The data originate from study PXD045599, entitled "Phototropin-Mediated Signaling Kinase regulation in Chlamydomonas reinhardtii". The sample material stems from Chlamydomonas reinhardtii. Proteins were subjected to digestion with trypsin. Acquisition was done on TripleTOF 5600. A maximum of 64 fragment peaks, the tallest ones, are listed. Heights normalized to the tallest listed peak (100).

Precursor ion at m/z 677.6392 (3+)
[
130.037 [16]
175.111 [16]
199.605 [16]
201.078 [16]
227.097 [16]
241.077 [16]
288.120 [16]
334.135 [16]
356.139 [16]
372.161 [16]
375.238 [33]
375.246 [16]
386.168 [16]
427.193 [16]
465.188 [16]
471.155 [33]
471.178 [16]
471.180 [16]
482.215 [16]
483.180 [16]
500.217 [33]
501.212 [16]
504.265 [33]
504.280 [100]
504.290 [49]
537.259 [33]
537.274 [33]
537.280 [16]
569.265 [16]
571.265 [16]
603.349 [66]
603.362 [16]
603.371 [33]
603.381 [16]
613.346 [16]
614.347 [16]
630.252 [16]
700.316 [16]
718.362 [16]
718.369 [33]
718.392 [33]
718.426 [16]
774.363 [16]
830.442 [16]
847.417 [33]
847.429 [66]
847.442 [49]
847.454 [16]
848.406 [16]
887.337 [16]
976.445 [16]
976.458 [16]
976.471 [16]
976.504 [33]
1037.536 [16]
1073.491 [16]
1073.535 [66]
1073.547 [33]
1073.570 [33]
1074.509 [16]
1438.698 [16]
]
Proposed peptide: GAADGQAEEEPEEDVESLR, 90%
Matched intensity: 26%; Bond coverage: 8 of 18; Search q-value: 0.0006; Source protein: NusG-like N-terminal domain-containing protein (CHLRE_06g284550v5, A0A2K3DPV0); Protein's organism: Chlamydomonas reinhardtii; Order not fixed by the main ion series: G1-Q6, A7-E10, S17-R19
Assigned peaks:
ion	m/z
y3	375.238
int. GQAE	386.168
b6-NH3	483.180
b6	500.217
y4	504.280
y9²⁺	537.259
y5	603.349
y6	718.369
y7	847.417
y8	976.458
y9	1073.491